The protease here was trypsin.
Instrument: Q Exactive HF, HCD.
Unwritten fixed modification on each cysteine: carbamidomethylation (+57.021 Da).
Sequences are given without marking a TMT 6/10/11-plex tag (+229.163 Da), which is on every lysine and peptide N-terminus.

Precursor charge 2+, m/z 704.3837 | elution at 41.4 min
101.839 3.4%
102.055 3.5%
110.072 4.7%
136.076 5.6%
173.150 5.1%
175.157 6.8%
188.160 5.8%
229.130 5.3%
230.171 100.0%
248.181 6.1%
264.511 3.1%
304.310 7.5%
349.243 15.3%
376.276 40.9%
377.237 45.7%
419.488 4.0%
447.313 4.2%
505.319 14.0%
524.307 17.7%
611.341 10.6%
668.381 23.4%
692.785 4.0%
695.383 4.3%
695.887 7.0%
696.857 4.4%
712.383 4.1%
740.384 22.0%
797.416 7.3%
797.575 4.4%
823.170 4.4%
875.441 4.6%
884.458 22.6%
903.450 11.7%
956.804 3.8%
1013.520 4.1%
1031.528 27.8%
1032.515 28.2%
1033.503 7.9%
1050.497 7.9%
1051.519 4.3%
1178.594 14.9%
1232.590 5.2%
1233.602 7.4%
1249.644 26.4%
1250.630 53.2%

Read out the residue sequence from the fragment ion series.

The precursor ion (m/z 704.3837, charge 2+) has a neutral mass of 1406.753 Da.

Start at 19.018 (water plus a proton) and follow the y series from the C-terminus:
y1 376.276: +357.258 = K(+229.16)
y2 505.319: +129.043 = E
y3 668.381: +163.062 = Y
y4 797.416: +129.035 = E
y5 884.458: +87.042 = S
y6 1031.528: +147.070 = F
From: last y ion; to: whole peptide (MH+); difference: 376.23 = F with the terminal +229.16

b ladder as read from the N-terminus, with a proton (1.007) as the base:
b1 377.237: +376.230 = F with the terminal +229.16
b2 524.307: +147.070 = F
b3 611.341: +87.034 = S
b4 740.384: +129.043 = E
b5 903.450: +163.066 = Y
The last b ion falls 486.30 short of MH+ minus water, which corresponds to perhaps E + K(+229.16) (order unknown)

For the matched peptide, FFSEYEK, the calculated mass is 1406.749 Da.

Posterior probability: 0.99
Assigned peaks:
mz,ion
102.055,E immonium
136.076,Y immonium
230.171,tag ion
349.243,a1
376.276,y1
377.237,b1
505.319,y2
524.307,b2
611.341,b3
668.381,y3
695.383,precursor-18^2
695.887,precursor-18^2 M+1
712.383,a4
740.384,b4
797.416,y4
884.458,y5
903.450,b5
1013.520,y6-18
1031.528,y6